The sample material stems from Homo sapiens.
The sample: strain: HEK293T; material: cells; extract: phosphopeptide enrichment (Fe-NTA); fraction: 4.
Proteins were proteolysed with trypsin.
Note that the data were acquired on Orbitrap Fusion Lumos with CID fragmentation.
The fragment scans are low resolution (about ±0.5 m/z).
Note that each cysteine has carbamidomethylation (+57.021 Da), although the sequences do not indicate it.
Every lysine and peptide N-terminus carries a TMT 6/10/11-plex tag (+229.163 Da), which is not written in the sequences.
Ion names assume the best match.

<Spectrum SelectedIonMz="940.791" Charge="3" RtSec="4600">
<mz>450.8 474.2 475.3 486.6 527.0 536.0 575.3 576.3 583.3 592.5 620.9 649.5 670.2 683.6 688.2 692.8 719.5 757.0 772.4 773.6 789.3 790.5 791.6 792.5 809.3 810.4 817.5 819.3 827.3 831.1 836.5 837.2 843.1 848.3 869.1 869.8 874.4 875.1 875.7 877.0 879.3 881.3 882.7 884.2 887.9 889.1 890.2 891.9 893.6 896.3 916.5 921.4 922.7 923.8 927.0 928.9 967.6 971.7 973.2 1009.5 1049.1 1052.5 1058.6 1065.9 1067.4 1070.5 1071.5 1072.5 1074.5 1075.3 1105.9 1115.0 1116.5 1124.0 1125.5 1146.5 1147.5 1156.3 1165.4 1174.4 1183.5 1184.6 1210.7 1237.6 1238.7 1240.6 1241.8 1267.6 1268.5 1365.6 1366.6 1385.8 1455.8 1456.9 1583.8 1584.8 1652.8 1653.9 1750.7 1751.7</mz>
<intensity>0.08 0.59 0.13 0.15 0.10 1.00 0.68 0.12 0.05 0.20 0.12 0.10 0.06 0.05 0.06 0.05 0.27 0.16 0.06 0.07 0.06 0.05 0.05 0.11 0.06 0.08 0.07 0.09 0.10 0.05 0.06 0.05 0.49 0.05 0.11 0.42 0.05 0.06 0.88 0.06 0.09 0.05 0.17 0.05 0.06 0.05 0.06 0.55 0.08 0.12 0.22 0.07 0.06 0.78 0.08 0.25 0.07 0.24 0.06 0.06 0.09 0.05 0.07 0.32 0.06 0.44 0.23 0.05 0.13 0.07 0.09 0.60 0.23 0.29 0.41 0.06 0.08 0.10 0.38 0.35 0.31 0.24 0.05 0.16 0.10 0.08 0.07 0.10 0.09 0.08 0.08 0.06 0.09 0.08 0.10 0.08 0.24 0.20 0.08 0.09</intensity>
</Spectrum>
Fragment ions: y4 = 474.2; y5 +T = 575.3; y6 +L = 688.2; y7 +T = 789.3; y11 = 1237.6; y13 +GA = 1365.6; y17^2 = 819.3; y18 +I = 1750.7; y25^2 = 1146.5; b9 = 971.7; b10 +V = 1070.5; b10^2 = 536.0; b11 +I = 1183.5; b11^2 = 592.5; b12 +G = 1240.6; b12^2 = 620.9; b13^2 +G = 649.5; b14^2 +S = 692.8; b15 +A = 1455.8; b16^2 +G = 757.0; b17 +A = 1583.8; b17^2 = 792.5; b23^2 = 1124.0; b24^2 +T = 1174.4; y12-H3PO4 = 1210.7; y13-H3PO4 = 1267.6; y19-H2O^2 = 916.5; b20-H2O^2 = 923.8; b21-H3PO4^2 = 967.6; b23-H3PO4^2 = 1074.5; b24-H3PO4^2 = 1125.5; y18^2 or b19-H2O^2 = 875.7; y18-H3PO4 or b18-H2O = 1652.8; y4 13C = 475.3; y5 13C = 576.3; b10 13C = 1071.5; b11 13C = 1184.6; y11 13C = 1238.7; b12 13C = 1241.8; y13-H3PO4 13C = 1268.5; y13 13C = 1366.6; b15 13C = 1456.9; b17 13C = 1584.8; y18 13C = 1751.7
Best candidate: EIGGGEAGAVIGGSAGASPPS[+79.9663]TLTPDSR (toss-up, 55%); or EIGGGEAGAVIGGSAGAS[+79.9663]PPSTLTPDSR (long shot, 35%); or EIGGGEAGAVIGGSAGASPPST[+79.9663]LTPDSR (long shot, 5%)
Localization is not certain.
Observed mass: 2819.351 Da